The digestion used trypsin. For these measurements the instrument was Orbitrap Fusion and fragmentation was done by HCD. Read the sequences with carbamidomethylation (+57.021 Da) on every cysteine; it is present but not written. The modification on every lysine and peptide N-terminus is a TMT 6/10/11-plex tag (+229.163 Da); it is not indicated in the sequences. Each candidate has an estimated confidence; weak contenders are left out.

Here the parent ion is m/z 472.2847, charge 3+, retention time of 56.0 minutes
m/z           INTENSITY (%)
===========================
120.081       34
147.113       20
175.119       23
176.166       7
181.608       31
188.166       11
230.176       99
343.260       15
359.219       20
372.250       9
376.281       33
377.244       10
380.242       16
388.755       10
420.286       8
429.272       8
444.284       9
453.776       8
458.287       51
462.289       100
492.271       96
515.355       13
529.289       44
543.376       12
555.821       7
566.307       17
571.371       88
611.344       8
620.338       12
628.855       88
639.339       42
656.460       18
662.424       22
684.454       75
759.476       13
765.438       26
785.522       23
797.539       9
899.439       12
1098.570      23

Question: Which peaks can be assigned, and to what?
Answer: 120.081 = immonium F | 376.281 = y1 | 377.244 = b1 | 380.242 = y4-NH3^2+ | 388.755 = y4^2+ | 453.776 = y5-NH3^2+ | 462.289 = y5^2+ | 492.271 = b2 | 515.355 = y2-NH3 | 611.344 = a3 | 639.339 = b3 | 662.424 = y3-NH3 | 759.476 = y4-NH3

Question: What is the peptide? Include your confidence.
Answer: FDFPFRK
Estimated confidence: fairly high, 95%

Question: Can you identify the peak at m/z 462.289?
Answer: What appears at m/z 462.289 is y5^2+, namely the last 5 residues (FPFRK), charge 2+.